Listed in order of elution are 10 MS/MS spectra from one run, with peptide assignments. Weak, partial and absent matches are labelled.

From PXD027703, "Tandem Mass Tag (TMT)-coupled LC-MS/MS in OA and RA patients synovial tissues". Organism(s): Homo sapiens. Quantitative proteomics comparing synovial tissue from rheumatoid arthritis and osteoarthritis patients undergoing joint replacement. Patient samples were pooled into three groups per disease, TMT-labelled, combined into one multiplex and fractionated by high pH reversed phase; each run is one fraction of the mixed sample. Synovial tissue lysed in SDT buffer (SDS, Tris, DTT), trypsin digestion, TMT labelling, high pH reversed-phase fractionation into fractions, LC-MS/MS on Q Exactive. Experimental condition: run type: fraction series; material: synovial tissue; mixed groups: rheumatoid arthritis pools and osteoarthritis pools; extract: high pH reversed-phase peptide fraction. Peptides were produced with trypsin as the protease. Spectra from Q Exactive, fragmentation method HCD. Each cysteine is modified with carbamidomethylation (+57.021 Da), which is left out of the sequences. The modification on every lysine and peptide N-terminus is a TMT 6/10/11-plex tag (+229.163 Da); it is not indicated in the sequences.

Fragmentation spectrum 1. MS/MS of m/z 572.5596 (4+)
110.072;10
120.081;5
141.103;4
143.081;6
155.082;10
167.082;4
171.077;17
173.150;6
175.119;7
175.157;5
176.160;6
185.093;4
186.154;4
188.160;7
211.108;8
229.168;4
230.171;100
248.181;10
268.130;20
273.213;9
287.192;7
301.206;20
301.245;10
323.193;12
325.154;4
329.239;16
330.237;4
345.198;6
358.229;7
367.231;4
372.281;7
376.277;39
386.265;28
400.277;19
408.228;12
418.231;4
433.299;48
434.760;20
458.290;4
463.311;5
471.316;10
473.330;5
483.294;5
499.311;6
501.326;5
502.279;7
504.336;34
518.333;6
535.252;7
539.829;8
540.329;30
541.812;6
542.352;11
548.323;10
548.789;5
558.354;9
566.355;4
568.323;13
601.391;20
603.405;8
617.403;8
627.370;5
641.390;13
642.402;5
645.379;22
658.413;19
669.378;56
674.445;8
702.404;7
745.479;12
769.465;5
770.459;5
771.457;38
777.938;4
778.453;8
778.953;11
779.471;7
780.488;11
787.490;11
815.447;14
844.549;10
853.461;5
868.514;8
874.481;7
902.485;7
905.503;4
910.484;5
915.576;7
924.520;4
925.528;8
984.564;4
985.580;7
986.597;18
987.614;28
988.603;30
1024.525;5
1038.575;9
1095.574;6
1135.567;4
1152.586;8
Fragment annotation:
230.171 whole tag
669.378 b5
433.299 y2
376.277 y1
771.457 y6
504.336 y3
386.265 b2
434.760 y7^2
268.130 P(ox)GP internal
601.391 y4
658.413 y5
329.239 b1
641.390 y5-NH3
568.323 y10^2
301.245 a1
471.316 a3
1038.575 y9
868.514 y7
925.528 y8
1152.586 b11
535.252 PP(ox)GPP(ox)G internal
499.311 b3
1095.574 b10
1024.525 b9
910.484 b8
853.461 b7
325.154 GPP(ox)G internal
1135.567 b11-NH3
Top candidate: VGP(ox)P(ox)GPSGNAGPP(ox)GPP(ox)GPAGK, probability 75%

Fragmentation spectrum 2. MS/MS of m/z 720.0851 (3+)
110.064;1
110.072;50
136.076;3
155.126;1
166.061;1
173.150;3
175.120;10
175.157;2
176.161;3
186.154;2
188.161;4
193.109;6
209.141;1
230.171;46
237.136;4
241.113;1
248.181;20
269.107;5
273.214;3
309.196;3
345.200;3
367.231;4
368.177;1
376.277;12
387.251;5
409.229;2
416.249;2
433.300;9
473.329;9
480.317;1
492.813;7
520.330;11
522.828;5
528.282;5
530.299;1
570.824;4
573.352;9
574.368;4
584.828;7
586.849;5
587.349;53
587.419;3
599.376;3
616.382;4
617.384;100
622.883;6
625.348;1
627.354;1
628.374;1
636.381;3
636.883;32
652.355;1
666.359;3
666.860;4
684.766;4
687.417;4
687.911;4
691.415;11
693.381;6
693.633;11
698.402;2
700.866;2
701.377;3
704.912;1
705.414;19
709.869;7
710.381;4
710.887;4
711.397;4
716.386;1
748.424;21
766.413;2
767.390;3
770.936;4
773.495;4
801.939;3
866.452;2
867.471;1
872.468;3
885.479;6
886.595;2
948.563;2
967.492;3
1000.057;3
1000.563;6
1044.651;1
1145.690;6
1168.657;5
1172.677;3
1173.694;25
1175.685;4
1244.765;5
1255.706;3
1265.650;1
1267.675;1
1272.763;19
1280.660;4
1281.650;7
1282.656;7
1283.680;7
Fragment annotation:
617.384 y4
587.349 b7^2
110.072 immonium H
230.171 whole tag
636.883 b8^2
1173.694 b7
748.424 y5
705.414 b9^2
1272.763 b8
376.277 y1
520.330 y3
433.300 y2
1145.690 a7
885.479 y6
1244.765 a8
522.828 b6^2
269.107 HM internal
387.251 b3^2
770.936 b10^2
773.495 b3
237.136 VH internal
309.196 y4^2
599.376 y4-H2O
241.113 HM-CO internal
628.374 b8-NH3^2
209.141 VH-CO internal
368.177 VHM internal
867.471 y6-H2O
1044.651 b6
Top candidate: KGEITGEVHMPSGK selected as M+1, probability 99%
Chemical formula: C86[13C]12H164N21[15N]3O27S
Explained intensity: 61%
Protein's organism: Homo sapiens
Stretches of unproven order: K1-E3, I4-G6

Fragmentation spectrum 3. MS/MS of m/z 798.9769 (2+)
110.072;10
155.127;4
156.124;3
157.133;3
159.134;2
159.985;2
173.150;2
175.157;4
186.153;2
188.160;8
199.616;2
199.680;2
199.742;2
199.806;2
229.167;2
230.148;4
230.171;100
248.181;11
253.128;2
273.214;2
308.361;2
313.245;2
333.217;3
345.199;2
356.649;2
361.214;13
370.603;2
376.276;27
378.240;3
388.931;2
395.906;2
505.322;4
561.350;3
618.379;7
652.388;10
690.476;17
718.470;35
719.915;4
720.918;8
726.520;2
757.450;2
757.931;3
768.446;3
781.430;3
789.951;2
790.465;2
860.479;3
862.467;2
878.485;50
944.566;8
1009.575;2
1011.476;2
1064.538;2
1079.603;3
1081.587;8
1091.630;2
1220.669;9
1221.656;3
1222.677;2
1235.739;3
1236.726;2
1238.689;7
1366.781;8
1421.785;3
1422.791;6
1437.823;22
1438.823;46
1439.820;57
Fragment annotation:
230.171 whole tag
878.485 y5
718.470 b2
376.276 y1
690.476 a2
361.214 b1
652.388 y3
1220.669 b6
944.566 b4
618.379 y6^2
505.322 y2
333.217 a1
1235.739 y6
781.430 y4
860.479 y5-H2O
1091.630 b5
Top candidate: MKPEFEK selected as M+1, probability 99%
Chemical formula: C65[13C]12H125N12[15N]3O18S
Explained intensity: 50%
Protein's organism: Homo sapiens
Stretches of unproven order: none

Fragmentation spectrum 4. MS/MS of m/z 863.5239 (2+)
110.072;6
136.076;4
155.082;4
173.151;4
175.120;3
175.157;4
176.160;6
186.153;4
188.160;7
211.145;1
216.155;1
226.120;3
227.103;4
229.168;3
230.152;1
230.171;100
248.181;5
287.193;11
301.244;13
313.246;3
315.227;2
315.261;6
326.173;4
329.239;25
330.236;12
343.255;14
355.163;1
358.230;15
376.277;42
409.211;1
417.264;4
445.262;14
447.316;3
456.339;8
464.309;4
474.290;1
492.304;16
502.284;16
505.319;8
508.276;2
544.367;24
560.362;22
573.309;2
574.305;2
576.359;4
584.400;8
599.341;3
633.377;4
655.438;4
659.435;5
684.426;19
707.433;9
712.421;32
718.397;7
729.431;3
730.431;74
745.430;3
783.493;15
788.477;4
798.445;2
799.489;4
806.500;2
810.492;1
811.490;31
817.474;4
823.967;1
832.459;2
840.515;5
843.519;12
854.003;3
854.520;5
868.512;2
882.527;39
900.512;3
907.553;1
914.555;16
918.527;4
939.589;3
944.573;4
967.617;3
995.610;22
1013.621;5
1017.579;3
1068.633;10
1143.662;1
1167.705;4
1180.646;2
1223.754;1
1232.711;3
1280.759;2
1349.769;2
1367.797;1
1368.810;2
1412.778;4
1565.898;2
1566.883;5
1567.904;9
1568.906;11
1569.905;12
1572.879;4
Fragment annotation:
230.171 whole tag
730.431 y5
376.277 y1
882.527 b8
712.421 b6
811.490 b7
995.610 b9
684.426 a6
914.555 y7
502.284 b4
783.493 a7
358.230 b2
445.262 b3
330.236 a2
843.519 y6
287.193 b1
505.319 y2
1013.621 y8
633.377 y4
417.264 a3
576.359 y3
155.082 GP internal
599.341 b5
967.617 a9
226.120 PGA internal
1349.769 b13
1223.754 y10
355.163 PGAE internal
211.145 PL internal
474.290 a4
Top candidate: GASGPLVALPGAEK selected as M+1, probability 99%
Chemical formula: C72[13C]8H135N17[15N]2O22
Explained intensity: 58%
Protein's organism: Homo sapiens
Stretches of unproven order: none

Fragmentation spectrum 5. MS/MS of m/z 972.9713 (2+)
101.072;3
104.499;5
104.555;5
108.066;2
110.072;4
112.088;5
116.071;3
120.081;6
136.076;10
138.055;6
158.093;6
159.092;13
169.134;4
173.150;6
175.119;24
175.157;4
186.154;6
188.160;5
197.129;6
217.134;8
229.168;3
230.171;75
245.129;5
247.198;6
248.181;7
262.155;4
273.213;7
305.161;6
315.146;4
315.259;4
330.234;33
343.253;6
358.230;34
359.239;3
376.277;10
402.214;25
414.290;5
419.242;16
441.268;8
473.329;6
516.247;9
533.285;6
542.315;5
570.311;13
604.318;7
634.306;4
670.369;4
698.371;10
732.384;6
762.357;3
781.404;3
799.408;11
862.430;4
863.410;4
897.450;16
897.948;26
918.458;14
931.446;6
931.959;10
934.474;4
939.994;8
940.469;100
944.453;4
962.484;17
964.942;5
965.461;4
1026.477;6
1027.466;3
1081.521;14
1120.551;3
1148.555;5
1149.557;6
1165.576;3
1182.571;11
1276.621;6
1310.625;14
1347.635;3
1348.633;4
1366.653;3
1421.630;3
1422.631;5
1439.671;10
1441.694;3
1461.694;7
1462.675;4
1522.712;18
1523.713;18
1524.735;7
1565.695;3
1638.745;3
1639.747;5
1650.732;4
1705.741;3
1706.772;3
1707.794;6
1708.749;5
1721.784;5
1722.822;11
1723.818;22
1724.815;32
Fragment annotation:
940.469 parent-CH4SO^2
230.171 whole tag
358.230 b1
330.234 a1
402.214 y3-NH3
175.119 y1
1523.713 y12-CH4SO iso1
1522.712 y12-CH4SO
962.484 b6-CH4SO
419.242 y3
918.458 y7
1081.521 y8
1310.625 y10
159.092 immonium W
570.311 b3-CH4SO
1182.571 y9
698.371 b4-CH4SO
136.076 immonium Y
1439.671 y11
441.268 b2-CH4SO
604.318 y5
1461.694 b10-CH4SO
305.161 y2-NH3
120.081 immonium F
1026.477 b6
533.285 y4
732.384 y6
1276.621 b8-CH4SO
158.093 y1-NH3
1149.557 b7-CH4SO iso1
1148.555 b7-CH4SO
112.088 immonium R-NH3
1422.631 y11-NH3
863.410 b5
634.306 b3
101.072 immonium Q
762.357 b4
Top candidate: QM(ox)EQTYWQANPFR selected as M+1, probability 99%
Chemical formula: C84[13C]4H127N22[15N]O25S
Explained intensity: 59%
Protein's organism: Homo sapiens
Stretches of unproven order: P11-F12

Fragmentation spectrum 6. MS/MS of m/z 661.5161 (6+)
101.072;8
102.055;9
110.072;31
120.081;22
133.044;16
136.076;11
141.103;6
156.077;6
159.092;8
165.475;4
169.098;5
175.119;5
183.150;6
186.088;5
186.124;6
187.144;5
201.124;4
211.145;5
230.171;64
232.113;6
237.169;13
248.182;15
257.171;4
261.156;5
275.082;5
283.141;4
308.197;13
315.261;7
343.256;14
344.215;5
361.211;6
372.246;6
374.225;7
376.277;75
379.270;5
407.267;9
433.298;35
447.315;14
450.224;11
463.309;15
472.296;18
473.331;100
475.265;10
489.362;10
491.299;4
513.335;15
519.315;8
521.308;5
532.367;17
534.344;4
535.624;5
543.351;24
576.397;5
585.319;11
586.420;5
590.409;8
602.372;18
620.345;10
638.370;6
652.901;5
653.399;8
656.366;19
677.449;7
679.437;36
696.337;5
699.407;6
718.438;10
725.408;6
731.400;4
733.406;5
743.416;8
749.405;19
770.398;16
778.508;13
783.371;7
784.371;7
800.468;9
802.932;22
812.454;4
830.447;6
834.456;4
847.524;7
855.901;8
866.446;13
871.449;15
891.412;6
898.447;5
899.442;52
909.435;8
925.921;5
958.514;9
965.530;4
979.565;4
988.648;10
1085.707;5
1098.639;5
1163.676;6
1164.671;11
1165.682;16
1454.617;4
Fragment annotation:
376.277 y1
230.171 whole tag
110.072 immonium H
802.932 y12^2
472.296 b2
133.044 immonium C(cam)
513.335 y2
343.256 b1
102.055 immonium E
958.514 b7
800.468 y4
101.072 immonium Q
159.092 immonium W
743.416 b5
315.261 a1
638.370 b4-H2O
725.408 b5-H2O
699.407 y3
830.447 b6
535.624 y12^3
1098.639 y7
283.141 PGQ internal
257.171 y2^2
Top candidate: IEPSSSQVAEGQTLDLNCVVPGQSHAQVTWHK selected as M+3, probability 85%
Chemical formula: C166[13C]8H276N46[15N]2O55S
Explained intensity: 30%
Protein's organism: Homo sapiens
Stretches of unproven order: P3-S5, V8-V20, P21-H25, A26-V28

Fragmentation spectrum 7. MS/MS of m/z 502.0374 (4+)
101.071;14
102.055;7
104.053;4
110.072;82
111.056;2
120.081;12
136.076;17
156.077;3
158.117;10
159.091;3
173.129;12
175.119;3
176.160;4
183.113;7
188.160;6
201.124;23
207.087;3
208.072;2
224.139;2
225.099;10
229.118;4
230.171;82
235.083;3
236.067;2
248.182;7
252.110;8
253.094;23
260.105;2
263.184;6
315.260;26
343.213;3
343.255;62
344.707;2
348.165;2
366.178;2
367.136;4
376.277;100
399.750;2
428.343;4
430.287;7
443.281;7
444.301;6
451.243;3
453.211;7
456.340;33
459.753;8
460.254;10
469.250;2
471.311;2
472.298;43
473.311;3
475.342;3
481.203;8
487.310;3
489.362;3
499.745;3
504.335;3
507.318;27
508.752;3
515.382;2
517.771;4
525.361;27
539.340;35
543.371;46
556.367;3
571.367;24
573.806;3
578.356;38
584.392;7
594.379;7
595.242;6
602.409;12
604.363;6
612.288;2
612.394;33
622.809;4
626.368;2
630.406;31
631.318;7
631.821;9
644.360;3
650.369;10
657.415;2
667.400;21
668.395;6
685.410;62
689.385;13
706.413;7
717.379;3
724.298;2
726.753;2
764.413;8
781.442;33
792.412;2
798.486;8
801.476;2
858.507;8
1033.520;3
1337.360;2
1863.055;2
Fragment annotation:
376.277 y1
110.072 immonium H
230.171 whole tag
343.255 b1
543.371 b3
539.340 y2
781.442 y4
456.340 b2
612.394 b4-H2O
630.406 b4
525.361 b3-H2O
315.260 a1
201.124 LS internal
253.094 DH internal
667.400 y3
136.076 immonium Y
101.071 immonium Q
173.129 LS-CO internal
602.409 a4
225.099 DH-CO internal
650.369 y3-NH3
460.254 y5^2 iso1
631.821 y8^2 iso1
481.203 DIDH internal
858.507 b6
252.110 HN internal
764.413 y4-NH3
459.753 y5^2
631.318 y8^2
183.113 LS-H2O internal
229.118 LD internal
367.136 DHN internal
428.343 a2
622.809 y8-NH3^2
573.806 y7^2
451.243 y5-NH3^2
1033.520 y6
508.752 y6-NH3^2
366.178 IDH internal
515.382 a3
Top candidate: LLSSLDIDHNQYK selected as M+1, probability 99%
Chemical formula: C84[13C]8H148N20[15N]2O27
Explained intensity: 66%
Stretches of unproven order: none

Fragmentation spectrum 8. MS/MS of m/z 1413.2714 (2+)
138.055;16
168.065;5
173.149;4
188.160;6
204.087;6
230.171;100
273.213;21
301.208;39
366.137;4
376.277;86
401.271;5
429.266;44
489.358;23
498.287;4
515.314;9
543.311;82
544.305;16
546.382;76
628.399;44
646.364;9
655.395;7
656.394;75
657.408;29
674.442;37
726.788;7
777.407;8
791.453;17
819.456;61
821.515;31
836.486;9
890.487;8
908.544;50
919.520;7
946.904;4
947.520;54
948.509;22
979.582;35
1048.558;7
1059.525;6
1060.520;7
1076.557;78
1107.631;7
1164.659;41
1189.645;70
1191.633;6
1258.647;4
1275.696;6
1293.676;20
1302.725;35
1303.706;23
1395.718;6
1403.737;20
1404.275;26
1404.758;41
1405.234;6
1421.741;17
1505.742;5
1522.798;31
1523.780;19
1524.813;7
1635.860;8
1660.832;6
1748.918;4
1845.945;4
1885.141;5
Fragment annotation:
230.171 whole tag
376.277 y1
543.311 b3
1076.557 b7
546.382 y3
656.394 b4
1189.645 b8
819.456 b5
947.520 b6
908.544 y6
628.399 a4
429.266 b2
1164.659 y9
301.208 b1
674.442 y4
1302.725 b9
979.582 y7
1522.798 y12
821.515 y5
657.408 y4-NH3
1404.275 parent-NH3^2
489.358 y2
273.213 a1
1421.741 y11
515.314 a3
1107.631 y8
1048.558 a7
919.520 a6
1060.520 b7-NH3 iso1
1275.696 y10-H2O
1059.525 b7-NH3
401.271 a2
1845.945 b14
Top candidate: AQNLYQELLTQEGQASFQGLK selected as M+1, probability 99%
Chemical formula: C120[13C]8H204N30[15N]2O39
Explained intensity: 79%
Protein's organism: Homo sapiens
Stretches of unproven order: Q11-E12

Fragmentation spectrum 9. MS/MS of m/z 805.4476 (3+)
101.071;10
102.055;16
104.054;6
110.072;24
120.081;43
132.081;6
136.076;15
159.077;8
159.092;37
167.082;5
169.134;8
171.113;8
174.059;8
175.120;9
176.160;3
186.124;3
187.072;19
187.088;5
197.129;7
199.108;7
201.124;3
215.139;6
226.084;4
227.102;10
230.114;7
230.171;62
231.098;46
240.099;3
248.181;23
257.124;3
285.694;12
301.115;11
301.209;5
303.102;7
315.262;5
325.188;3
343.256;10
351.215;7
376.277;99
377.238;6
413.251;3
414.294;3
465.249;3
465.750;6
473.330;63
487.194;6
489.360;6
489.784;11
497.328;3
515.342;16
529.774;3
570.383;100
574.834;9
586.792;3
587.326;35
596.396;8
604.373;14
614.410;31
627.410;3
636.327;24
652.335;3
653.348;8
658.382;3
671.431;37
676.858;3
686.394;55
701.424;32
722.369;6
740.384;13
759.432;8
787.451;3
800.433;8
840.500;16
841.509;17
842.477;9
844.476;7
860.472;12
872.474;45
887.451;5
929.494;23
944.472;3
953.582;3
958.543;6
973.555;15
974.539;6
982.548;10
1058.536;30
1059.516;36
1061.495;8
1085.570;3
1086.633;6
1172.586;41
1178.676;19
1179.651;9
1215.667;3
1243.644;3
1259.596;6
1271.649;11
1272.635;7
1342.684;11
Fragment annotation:
570.383 y3
376.277 y1
473.330 y2
230.171 whole tag
686.394 b4
872.474 b5
1172.586 b8
159.092 immonium W
671.431 y4
587.326 b3
1058.536 b7
929.494 b6
187.072 GE internal
102.055 immonium E
285.694 y3^2
301.115 GEN internal
1342.684 b10
1271.649 b9
343.256 b1
159.077 GE-CO internal
171.113 VA internal
199.108 TP internal
197.129 LT-H2O internal
844.476 a5
215.139 LT internal
487.194 WGEN internal
315.262 a1
Top candidate: IEDVWGENVALTWTPPK selected as M+1, probability 99%
Chemical formula: C107[13C]8H175N23[15N]2O31
Explained intensity: 52%
Protein's organism: Homo sapiens
Stretches of unproven order: E2-D3, L11-W13

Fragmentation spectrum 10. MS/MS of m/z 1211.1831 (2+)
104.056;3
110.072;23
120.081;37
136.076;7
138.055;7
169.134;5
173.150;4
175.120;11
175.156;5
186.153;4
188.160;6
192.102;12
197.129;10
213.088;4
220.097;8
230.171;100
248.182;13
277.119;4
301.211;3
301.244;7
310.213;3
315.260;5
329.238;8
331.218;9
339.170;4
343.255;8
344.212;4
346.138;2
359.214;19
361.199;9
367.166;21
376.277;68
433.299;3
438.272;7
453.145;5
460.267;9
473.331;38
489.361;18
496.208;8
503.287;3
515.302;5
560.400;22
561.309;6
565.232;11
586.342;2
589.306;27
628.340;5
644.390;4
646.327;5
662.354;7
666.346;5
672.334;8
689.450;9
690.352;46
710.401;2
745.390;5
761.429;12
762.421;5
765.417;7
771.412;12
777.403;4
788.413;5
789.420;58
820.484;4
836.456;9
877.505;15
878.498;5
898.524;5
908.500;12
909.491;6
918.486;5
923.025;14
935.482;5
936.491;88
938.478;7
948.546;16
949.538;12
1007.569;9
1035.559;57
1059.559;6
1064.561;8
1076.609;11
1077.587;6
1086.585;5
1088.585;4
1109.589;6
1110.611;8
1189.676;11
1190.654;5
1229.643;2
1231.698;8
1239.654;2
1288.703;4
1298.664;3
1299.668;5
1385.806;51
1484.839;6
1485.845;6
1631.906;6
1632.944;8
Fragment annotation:
230.171 whole tag
936.491 b6
376.277 y1
789.420 b5
1035.559 b7
1385.806 y11
690.352 b4
120.081 immonium F
589.306 b3
560.400 y3
359.214 b1
489.361 y2
948.546 y7
877.505 y6
761.429 a5
908.500 a6
771.412 b5-H2O
1189.676 y9
1076.609 y8
197.129 VP internal
331.218 a1
1007.569 a7
689.450 y4
460.267 b2
438.272 PVIQ internal
662.354 a4
561.309 a3
169.134 VP-CO internal
918.486 b6-H2O
820.484 y5
310.213 PVI internal
586.342 y9-H2O^2
Top candidate: ETETVFVPVIQAGMEALK selected as M+1, probability 99%
Chemical formula: C104[13C]8H184N22[15N]2O32S
Explained intensity: 62%
Protein's organism: Homo sapiens
Stretches of unproven order: P8-V9